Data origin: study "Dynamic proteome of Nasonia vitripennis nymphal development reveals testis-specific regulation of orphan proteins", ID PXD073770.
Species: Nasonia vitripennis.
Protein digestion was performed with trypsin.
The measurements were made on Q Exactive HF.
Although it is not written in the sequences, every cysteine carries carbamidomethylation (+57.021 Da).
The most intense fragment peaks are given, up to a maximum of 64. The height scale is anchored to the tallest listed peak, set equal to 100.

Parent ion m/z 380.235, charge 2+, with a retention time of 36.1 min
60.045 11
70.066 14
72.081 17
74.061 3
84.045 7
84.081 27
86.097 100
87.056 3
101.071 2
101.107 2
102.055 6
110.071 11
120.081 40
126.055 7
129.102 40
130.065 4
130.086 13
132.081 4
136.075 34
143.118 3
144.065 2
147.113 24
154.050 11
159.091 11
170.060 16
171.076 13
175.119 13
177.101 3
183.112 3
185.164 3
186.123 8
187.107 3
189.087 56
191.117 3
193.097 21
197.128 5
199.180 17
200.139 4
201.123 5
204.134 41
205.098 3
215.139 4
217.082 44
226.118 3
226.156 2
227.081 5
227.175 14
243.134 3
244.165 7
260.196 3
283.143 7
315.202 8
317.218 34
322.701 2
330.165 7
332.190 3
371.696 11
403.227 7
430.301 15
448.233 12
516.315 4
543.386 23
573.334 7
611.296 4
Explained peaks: 60.045 -> a1, 84.045 -> immonium E-H2O, 84.081 -> immonium K-NH3, 86.097 -> immonium L/I, 101.107 -> immonium K, 102.055 -> immonium E, 129.102 -> y1-H2O, 130.086 -> y1-NH3, 147.113 -> y1, 186.123 -> y2-H2O, 187.107 -> y2-NH3, 189.087 -> a2, 199.180 -> int(LI-CO), 204.134 -> y2, 215.139 -> int(EL-CO), 217.082 -> b2, 227.175 -> int(LI), 243.134 -> int(EL), 317.218 -> y3, 330.165 -> b3, 430.301 -> y4, 543.386 -> y5
Match: SELIIGK
Confidence: secure, 99%
Modifications: none
Molecular formula: C34H62N8O11
Calculated monoisotopic mass: 758.4538 Da
Explained intensity: 59%
Cleavages seen: 5 of 6
Precursor neutral mass: 758.455 Da